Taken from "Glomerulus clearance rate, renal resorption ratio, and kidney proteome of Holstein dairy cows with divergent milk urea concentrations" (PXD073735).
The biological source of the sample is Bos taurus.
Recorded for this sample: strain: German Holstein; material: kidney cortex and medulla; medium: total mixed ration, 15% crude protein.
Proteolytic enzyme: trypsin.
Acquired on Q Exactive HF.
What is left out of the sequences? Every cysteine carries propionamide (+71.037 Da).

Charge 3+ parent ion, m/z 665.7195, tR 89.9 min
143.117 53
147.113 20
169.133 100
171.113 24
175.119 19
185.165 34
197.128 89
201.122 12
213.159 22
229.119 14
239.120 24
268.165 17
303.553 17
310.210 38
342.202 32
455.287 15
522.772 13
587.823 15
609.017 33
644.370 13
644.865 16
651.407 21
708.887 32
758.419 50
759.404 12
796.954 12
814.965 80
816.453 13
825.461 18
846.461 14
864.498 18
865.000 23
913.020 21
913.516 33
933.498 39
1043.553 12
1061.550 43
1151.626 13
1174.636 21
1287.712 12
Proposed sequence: GLPVLVELLQSETDKVVR (99%)
Molecular formula: C89H155N23O28
Theoretical neutral mass: 1994.1412 Da
Bonds covered: 11 of 17
Protein match: ARVCF delta catenin family member (ARVCF, A0A3Q1LPQ8)
Position in protein: 720-737
Residues whose order the peaks leave open: G1-L2, E12-V17
Assigned peaks: 175.119 = y(1), 846.461 = y(7), 933.498 = y(8), 1061.550 = y(9), 1174.636 = y(10), 587.823 = y(10)(2+), 1287.712 = y(11), 644.370 = y(11)(2+), 708.887 = y(12)(2+), 758.419 = y(13)(2+), 814.965 = y(14)(2+), 864.498 = y(15)(2+), 913.020 = y(16)(2+), 609.017 = y(16)(3+), 171.113 = b(2), 268.165 = b(3), 1043.553 = y(9)-H2O, 522.772 = y(9)-NH3(2+), 143.117 = a(2), 169.133 = PV-CO internal, 185.165 = VL-CO internal, 197.128 = PV internal, 201.122 = VE-CO internal, 213.159 = VL internal, 229.119 = VE internal, 310.210 = LPV internal, 342.202 = LVE internal, 455.287 = LVEL internal, 651.407 = PVLVEL internal, 865.000 = y(15)(2+)+i, 913.516 = y(16)(2+)+i